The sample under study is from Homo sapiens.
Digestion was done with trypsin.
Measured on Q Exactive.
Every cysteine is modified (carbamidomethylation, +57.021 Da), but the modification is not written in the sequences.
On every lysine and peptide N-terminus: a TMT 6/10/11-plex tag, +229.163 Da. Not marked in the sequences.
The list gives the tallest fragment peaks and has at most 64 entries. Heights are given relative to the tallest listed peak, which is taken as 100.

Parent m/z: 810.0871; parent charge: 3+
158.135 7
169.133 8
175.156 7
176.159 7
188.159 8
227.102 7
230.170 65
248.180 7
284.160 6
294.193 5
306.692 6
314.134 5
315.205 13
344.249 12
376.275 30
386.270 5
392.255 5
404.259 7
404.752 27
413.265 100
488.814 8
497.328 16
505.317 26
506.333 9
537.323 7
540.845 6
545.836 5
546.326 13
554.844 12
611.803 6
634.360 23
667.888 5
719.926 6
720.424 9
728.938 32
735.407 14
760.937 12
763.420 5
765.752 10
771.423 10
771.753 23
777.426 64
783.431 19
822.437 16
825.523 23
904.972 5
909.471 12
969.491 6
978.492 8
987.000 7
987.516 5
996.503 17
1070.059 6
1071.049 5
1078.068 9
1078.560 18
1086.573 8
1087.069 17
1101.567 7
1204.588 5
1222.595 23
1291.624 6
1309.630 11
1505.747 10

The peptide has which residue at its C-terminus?
Lysine, symbol K.

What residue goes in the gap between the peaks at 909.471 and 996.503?
Observed difference: 87.032. Matching residue: serine (S). Residue mass: 87.032.

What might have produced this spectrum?
RSRLT[+79.9663]PVSPESSSTEEK
Assignment confidence: good, 95%

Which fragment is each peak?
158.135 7 ?
169.133 8 ?
175.156 7 ?
176.159 7 ?
188.159 8 ?
227.102 7 internal-PE
230.170 65 tag ion
248.180 7 ?
284.160 6 internal-PVS
294.193 5 ?
306.692 6 b(3)-NH3++
314.134 5 internal-SPE
315.205 13 b(3)++
344.249 12 ?
376.275 30 y(1)
386.270 5 b(1)
392.255 5 ?
404.259 7 ?
404.752 27 ?
413.265 100 b(5)-H3PO4++
488.814 8 ?
497.328 16 ?
505.317 26 y(2)
506.333 9 ?
537.323 7 ?
540.845 6 ?
545.836 5 ?
546.326 13 ?
554.844 12 b(8)-H3PO4++
611.803 6 y(9)++
634.360 23 y(3)
667.888 5 b(10)-H3PO4++
719.926 6 ?
720.424 9 ?
728.938 32 ?
735.407 14 y(4)
760.937 12 ?
763.420 5 ?
765.752 10 ?
771.423 10 ?
771.753 23 ?
777.426 64 prec-H3PO4+++
783.431 19 ?
822.437 16 y(5)
825.523 23 b(5)-H3PO4
904.972 5 ?
909.471 12 y(6)
969.491 6 ?
978.492 8 ?
987.000 7 ?
987.516 5 ?
996.503 17 y(7)
1070.059 6 ?
1071.049 5 ?
1078.068 9 ?
1078.560 18 ?
1086.573 8 ?
1087.069 17 ?
1101.567 7 ?
1204.588 5 y(9)-H2O
1222.595 23 y(9)
1291.624 6 y(10)-H2O
1309.630 11 y(10)
1505.747 10 y(12)

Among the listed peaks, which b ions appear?
b1 and b3.

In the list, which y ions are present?
y1, y2, y3, y4, y5, y6, y7, y9, y10 and y12.